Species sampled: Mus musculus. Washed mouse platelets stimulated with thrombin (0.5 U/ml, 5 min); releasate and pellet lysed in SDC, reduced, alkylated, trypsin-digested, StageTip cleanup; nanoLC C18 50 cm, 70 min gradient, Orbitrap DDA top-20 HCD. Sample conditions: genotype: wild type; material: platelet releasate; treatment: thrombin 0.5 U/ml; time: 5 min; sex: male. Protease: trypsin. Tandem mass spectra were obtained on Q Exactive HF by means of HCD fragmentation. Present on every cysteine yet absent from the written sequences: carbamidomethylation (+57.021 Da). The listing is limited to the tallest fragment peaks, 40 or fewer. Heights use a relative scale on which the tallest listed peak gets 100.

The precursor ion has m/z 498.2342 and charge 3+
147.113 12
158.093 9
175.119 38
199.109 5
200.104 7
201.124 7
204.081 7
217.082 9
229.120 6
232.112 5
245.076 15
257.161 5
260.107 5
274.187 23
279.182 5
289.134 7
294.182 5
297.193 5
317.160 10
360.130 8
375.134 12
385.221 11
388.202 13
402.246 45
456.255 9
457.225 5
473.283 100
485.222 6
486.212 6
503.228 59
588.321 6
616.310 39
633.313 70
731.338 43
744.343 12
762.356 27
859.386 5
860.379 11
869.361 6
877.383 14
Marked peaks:
y1 +R 175.119
y2 +V 274.187
y3 +Q 402.246
y4 +A 473.283
y5 +C 633.313
y5²⁺ 317.160
y6 +E 762.356
y7 +D 877.383
b2 +KC 289.134
b3 +V 388.202
b4 +D 503.228
b5 +I 616.310
b6 +D 731.338
b7 +E 860.379
y1-NH3 158.093
y2-NH3 257.161
y3-NH3 385.221
y4-NH3 456.255
y6-H2O 744.343
b4-H2O 485.222
a5 588.321
int AQ 200.104
int DI-CO 201.124
int DE-CO 217.082
int DI 229.120
int CV-CO 232.112
int DE 245.076
int CV 260.107
int CAQ 360.130
int CVD 375.134
Ranked matches:
- KCVDIDECAQVR	almost certain
Mods: only the fixed ones
Precursor error: -0.2 ppm
Cleavages seen: 10 of 11
Organism: Mus musculus
Measured neutral mass: 1491.681 Da
Order not fixed by the main ion series: K1-C2